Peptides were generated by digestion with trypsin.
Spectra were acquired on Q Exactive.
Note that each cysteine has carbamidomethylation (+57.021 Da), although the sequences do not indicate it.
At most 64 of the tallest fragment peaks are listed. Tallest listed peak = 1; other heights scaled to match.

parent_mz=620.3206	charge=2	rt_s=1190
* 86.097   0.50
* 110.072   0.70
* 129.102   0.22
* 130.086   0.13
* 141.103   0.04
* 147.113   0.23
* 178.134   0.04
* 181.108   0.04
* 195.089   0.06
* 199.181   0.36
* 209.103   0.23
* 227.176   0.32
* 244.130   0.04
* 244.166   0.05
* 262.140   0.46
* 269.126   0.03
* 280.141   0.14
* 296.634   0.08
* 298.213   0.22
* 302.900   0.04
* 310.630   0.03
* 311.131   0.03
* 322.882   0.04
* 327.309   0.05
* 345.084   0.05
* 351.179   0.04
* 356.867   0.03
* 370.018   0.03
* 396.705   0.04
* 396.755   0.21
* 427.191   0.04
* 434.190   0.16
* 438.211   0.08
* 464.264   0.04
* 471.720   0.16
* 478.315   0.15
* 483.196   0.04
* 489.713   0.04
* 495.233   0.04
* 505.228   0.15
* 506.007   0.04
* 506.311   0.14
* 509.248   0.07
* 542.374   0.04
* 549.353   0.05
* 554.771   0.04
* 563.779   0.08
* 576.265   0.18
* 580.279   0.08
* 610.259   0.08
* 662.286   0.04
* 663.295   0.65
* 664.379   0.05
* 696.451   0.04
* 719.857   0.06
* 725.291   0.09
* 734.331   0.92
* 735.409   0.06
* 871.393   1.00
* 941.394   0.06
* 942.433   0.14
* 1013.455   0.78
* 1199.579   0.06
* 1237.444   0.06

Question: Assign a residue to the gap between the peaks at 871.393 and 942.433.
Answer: The residue matching the gap of 71.040 is alanine (A), residue mass 71.037.

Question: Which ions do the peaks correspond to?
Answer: 147.113 y1; 262.140 y2; 434.190 y4; 505.228 y5; 576.265 y6; 663.295 y7; 734.331 y8; 871.393 y9; 942.433 y10; 471.720 y10^2; 1013.455 y11; 563.779 y12^2; 227.176 b2; 298.213 b3; 506.311 b5; 664.379 b7; 735.409 b8; 129.102 y1-H2O; 130.086 y1-NH3; 244.130 y2-H2O; 427.191 y9-H2O^2; 554.771 y12-H2O^2; 199.181 a2; 478.315 a5; 181.108 AH-CO internal; 209.103 AH internal; 280.141 AAH internal; 351.179 AAHA internal; 86.097 Imm-L/I; 110.072 Imm-H

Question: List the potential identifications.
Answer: LLAAHASAAGDDK
Est. probability: 99%
Competing matches: none in contention

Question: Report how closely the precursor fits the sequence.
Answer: Calculated m/z 620.3200 implies an error of +0.9 ppm.

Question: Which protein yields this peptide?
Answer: 2-C-methyl-D-erythritol 4-phosphate cytidylyltransferase (FUT82_12315, A0A0B7GS23, Treponema phagedenis), residues 183 to 195.